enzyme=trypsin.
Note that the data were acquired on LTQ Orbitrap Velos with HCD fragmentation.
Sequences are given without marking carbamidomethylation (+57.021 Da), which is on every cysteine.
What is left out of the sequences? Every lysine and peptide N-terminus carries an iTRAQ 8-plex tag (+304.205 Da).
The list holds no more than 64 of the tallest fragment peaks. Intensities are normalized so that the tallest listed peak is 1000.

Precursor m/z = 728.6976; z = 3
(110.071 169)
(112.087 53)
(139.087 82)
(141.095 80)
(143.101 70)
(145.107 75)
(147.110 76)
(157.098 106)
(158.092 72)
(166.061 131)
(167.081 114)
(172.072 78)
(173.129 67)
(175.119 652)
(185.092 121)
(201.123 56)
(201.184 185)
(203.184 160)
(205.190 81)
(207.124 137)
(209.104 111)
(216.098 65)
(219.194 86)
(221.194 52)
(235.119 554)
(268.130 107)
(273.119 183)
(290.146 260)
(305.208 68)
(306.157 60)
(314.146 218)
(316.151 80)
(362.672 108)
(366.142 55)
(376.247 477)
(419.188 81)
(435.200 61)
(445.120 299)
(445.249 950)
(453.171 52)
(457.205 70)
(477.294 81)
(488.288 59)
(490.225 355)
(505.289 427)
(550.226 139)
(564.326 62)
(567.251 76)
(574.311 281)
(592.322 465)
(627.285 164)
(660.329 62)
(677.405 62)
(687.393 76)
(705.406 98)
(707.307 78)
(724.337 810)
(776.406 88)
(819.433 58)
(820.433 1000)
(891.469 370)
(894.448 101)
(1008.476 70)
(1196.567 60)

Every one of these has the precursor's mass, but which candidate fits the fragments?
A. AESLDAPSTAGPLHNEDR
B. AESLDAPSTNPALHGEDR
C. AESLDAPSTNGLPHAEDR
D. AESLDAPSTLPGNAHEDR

C, that is, AESLDAPSTNGLPHAEDR. The number of matched b and y ions is 11 for A, 12 for B, 17 for C and 13 for D.

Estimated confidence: 0.99
Explained peaks: b5 (820.433) | y6 (724.337) | y1 (175.119) | internal PH (235.119) | b1 (376.247) | b3 (592.322) | b2 (505.289) | b6 (891.469) | y4 (490.225) | b3-H2O (574.311) | y2 (290.146) | y5++ (314.146) | y2-NH3 (273.119) | immonium H (110.071) | y5 (627.285) | internal PHAED (550.226) | internal PH-CO (207.124) | internal PS (185.092) | internal PS-H2O (167.081) | internal HA (209.104) | y6++ (362.672) | internal PS-CO (157.098) | y8 (894.448) | b4 (705.406) | a2 (477.294) | y3 (419.188) | internal SLD (316.151) | y6-NH3 (707.307) | internal NG (172.072) | b4-H2O (687.393) | y1-NH3 (158.092) | internal PSTNG (457.205) | y9 (1008.476) | whole tag (305.208) | internal SL-CO (173.129) | internal TN (216.098) | a4 (677.405) | a3 (564.326) | internal PHAE (435.200) | y11 (1196.567) | internal PHA (306.157) | internal SL (201.123) | immonium R-NH3 (112.087) | internal HAED (453.171)